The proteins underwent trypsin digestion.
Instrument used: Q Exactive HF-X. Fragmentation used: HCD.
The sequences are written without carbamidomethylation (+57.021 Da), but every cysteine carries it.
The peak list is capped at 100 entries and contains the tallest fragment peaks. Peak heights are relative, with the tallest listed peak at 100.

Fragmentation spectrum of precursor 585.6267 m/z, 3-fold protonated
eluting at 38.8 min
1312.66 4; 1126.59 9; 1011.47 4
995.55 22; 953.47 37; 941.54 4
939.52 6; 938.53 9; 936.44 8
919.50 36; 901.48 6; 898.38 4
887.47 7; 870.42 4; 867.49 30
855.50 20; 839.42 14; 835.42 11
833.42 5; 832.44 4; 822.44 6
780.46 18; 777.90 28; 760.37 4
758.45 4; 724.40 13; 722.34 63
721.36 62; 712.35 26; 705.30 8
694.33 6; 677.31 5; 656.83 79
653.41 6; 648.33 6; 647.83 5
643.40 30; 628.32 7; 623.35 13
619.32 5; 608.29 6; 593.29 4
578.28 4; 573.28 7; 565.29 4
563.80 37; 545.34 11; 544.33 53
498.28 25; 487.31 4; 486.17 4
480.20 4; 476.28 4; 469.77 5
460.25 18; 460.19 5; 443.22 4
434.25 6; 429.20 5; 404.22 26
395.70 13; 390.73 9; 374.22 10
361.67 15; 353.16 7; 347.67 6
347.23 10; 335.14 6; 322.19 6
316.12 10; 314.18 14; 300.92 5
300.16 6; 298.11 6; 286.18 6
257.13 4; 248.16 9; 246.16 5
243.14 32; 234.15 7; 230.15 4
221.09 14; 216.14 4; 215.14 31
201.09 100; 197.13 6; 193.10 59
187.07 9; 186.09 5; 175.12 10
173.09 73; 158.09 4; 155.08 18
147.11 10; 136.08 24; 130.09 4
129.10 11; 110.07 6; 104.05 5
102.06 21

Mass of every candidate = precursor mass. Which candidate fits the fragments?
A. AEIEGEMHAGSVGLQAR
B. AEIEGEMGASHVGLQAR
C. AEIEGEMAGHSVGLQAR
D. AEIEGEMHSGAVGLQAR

B

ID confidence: 99%
Matched peaks: 201.09 b2 | 656.83 y13++ | 173.09 a2 | 721.36 y14++ | 544.33 y5 | 563.80 y11++ | 243.14 int. EI | 215.14 int. EI-CO | 867.49 y8 | 643.40 y6 | 777.90 y15++ | 712.35 y14-H2O++ | 498.28 y10++ | 995.55 y10 | 102.06 immonium E | 780.46 y7 | 314.18 b3 | 316.12 int. EGE | 374.22 y3 | 175.12 y1 | 938.53 y9 | 187.07 int. EG | 1126.59 y11 | 390.73 y7++ | 628.32 y12++ | 434.25 y8++ | 298.11 int. EGE-H2O | 300.16 int. IEG | 286.18 a3 | 110.07 immonium H | 648.33 y13-H2O++ M+1 | 619.32 y12-H2O++ | 833.42 y16-H2O++ | 104.05 immonium M | 647.83 y13-H2O++ | 429.20 int. EIEG | 246.16 y2 | 469.77 y9++ | 487.31 y4 | 1312.66 y13 | 443.22 b4 | 158.09 y1-NH3